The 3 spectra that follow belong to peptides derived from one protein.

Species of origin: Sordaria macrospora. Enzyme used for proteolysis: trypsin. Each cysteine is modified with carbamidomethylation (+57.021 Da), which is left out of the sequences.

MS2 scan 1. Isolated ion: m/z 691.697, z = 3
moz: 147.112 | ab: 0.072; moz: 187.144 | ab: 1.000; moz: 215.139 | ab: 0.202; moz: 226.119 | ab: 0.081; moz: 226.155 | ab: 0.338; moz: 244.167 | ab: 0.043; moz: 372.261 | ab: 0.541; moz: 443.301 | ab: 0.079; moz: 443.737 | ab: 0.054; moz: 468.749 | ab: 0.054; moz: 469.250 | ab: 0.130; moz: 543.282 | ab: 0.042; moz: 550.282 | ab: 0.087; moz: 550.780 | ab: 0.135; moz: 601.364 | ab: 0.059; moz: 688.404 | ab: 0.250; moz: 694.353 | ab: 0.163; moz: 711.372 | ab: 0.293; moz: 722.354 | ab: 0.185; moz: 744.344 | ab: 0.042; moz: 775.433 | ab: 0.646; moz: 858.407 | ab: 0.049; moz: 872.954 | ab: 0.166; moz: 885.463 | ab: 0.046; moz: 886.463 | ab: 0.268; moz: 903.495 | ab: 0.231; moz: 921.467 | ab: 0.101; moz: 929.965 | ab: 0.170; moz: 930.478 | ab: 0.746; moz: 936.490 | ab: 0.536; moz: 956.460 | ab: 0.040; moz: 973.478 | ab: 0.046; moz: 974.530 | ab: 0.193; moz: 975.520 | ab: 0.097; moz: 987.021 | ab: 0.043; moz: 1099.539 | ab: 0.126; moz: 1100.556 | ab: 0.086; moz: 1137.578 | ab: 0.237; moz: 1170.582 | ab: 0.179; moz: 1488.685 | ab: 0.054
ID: TLDGRPAPQYAQSSSAAPKK (confidence 0.99)
Peaks accounted for:
* 147.112 = y(1)+
* 372.261 = y(3)+
* 443.301 = y(4)+
* 601.364 = y(6)+
* 688.404 = y(7)+
* 775.433 = y(8)+
* 903.495 = y(9)+
* 974.530 = y(10)+
* 1137.578 = y(11)+
* 929.965 = y(18)++
* 215.139 = b(2)+
* 543.282 = b(5)+
* 711.372 = b(7)+
* 936.490 = b(9)+
* 468.749 = b(9)++
* 1099.539 = b(10)+
* 550.282 = b(10)++
* 1170.582 = b(11)+
* 885.463 = y(9)-H2O+
* 886.463 = y(9)-NH3+
* 443.737 = y(9)-NH3++
* 921.467 = y(18)-NH3++
* 694.353 = b(7)-NH3+
* 187.144 = a(2)+
* 226.119 = PQ internal
* 226.155 = PK internal

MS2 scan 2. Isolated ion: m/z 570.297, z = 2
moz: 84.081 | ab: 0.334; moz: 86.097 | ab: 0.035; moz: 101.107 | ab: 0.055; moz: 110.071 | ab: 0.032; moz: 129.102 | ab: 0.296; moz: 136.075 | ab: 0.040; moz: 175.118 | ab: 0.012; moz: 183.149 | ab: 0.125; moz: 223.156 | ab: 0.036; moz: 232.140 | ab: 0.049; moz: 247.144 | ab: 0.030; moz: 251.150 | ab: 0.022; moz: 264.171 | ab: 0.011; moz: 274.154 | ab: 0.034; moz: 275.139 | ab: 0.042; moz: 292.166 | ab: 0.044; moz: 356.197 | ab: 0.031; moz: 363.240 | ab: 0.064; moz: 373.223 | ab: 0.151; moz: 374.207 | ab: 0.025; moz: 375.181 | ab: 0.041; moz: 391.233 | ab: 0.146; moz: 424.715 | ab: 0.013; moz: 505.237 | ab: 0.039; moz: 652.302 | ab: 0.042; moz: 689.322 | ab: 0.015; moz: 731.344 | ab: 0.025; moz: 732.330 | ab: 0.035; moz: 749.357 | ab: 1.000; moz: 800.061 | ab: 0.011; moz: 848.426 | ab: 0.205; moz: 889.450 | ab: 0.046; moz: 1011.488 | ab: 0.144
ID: KYVPFSGEGR (confidence 0.99)
Peaks accounted for:
* 175.118 = y(1)+
* 232.140 = y(2)+
* 505.237 = y(5)+
* 652.302 = y(6)+
* 749.357 = y(7)+
* 375.181 = y(7)++
* 848.426 = y(8)+
* 424.715 = y(8)++
* 1011.488 = y(9)+
* 292.166 = b(2)+
* 391.233 = b(3)+
* 731.344 = y(7)-H2O+
* 732.330 = y(7)-NH3+
* 274.154 = b(2)-H2O+
* 275.139 = b(2)-NH3+
* 373.223 = b(3)-H2O+
* 374.207 = b(3)-NH3+
* 101.107 = a(1)+
* 264.171 = a(2)+
* 363.240 = a(3)+
* 84.081 = immonium K-NH3
* 136.075 = immonium Y

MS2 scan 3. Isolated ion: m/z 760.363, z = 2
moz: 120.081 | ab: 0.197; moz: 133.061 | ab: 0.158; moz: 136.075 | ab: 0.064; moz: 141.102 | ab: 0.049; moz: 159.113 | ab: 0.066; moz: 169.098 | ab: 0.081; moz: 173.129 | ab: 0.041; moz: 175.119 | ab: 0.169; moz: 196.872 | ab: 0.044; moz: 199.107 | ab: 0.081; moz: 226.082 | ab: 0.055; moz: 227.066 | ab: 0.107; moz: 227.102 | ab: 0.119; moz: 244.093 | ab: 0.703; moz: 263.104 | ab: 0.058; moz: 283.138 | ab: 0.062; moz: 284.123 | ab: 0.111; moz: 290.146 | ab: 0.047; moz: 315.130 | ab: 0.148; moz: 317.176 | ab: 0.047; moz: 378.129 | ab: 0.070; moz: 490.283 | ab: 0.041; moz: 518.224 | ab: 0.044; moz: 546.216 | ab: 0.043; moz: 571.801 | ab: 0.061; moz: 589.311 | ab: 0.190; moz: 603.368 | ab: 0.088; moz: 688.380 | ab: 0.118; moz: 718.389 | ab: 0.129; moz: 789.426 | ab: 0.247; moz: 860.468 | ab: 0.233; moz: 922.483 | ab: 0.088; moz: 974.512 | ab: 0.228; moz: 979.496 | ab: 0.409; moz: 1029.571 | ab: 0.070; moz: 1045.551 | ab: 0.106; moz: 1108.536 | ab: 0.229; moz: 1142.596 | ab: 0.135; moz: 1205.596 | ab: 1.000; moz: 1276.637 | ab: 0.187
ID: FDDPANAADLAMIR (confidence 0.99)
Peaks accounted for:
* 175.119 = y(1)+
* 490.283 = y(4)+
* 603.368 = y(5)+
* 718.389 = y(6)+
* 789.426 = y(7)+
* 860.468 = y(8)+
* 974.512 = y(9)+
* 1045.551 = y(10)+
* 1142.596 = y(11)+
* 571.801 = y(11)++
* 263.104 = b(2)+
* 378.129 = b(3)+
* 546.216 = b(5)+
* 518.224 = a(5)+
* 283.138 = PAN internal
* 284.123 = DPA internal
* 120.081 = immonium F
Looks chimeric with: DQAPEGYAVWLDR, 2+, precursor 760.36. Ions: b(2)+ 244.093, y(2)+ 290.146, b(3)+ 315.130, y(4)+ 589.311, y(5)+ 688.380, y(7)+ 922.483, y(8)+ 979.496, y(9)+ 1108.536, y(10)+ 1205.596, y(11)+ 1276.637

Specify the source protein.
UBX domain-containing protein 1 (SMACR_03176, A0A8S8ZYP6).

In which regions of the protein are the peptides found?
TLDGRPAPQYAQSSSAAPKK (73-92), FDDPANAADLAMIR (249-262), KYVPFSGEGR (296-305).

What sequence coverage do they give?
44 of 430 residues covered (10%).